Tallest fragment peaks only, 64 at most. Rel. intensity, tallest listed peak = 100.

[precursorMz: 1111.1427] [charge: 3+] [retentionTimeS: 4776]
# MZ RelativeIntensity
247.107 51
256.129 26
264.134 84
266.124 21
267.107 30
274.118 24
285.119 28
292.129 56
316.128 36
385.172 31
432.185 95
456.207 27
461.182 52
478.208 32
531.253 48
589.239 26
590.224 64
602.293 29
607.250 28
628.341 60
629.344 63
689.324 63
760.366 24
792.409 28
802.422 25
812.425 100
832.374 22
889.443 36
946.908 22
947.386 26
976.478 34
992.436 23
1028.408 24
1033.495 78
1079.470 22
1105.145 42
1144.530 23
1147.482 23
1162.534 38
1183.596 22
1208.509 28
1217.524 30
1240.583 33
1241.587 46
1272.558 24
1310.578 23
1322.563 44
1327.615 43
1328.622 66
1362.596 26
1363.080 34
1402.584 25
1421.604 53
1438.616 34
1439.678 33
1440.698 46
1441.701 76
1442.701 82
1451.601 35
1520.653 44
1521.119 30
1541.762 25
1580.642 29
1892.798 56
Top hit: QYWEYQFQHQPSQEEC[Carbamidomethyl]EGSSLSAVFEH with an M+1 precursor
Certainty: 0.90
Could also be: none
PTMs: carbamidomethylation on C16 | Monoisotopic mass: 3329.3996 Da | Explained intensity: 55% | Backbone bonds with an ion: 19 of 26 | Protein's organism: Homo sapiens | Neutral mass: 3330.406 Da (M+1 peak)
Peak annotations: y2 +EH = 285.119; y3 +F = 432.185; y4 +V = 531.253; y5 +A = 602.293; y6 +S = 689.324; y7 +L = 802.422; y8 +S = 889.443; y9 +S = 976.478; y10 +G = 1033.495; y11 +E = 1162.534; y12 +C[Carbamidomethyl] = 1322.563; y13 +E = 1451.601; y14 +E = 1580.642; y17 +PSQ = 1892.798; y17++ = 946.908; y19++ +HQ = 1079.470; y23++ = 1362.596; b2 +QY = 292.129; b3 +W = 478.208; b4 +E = 607.250; b9 = 1310.578; b10 +Q = 1438.616; y2-H2O = 267.107; y11-H2O = 1144.530; y21-NH3++ = 1208.509; y22-NH3++ = 1272.558; b2-H2O = 274.118; b3-NH3 = 461.182; b4-H2O = 589.239; b4-NH3 = 590.224; b7-NH3 = 1028.408; b10-NH3 = 1421.604; a2 = 264.134; precursor-NH3+++ = 1105.145; int(QH) = 266.124; int(WE) = 316.128

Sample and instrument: The analysed material came from Homo sapiens. Conditions of this sample: material: lung tissue; clinical group: adjacent non-malignant lung tissue; method: nanoLC-MS/MS, Q Exactive Plus, data-dependent, label-free. The data were collected using HCD fragmentation.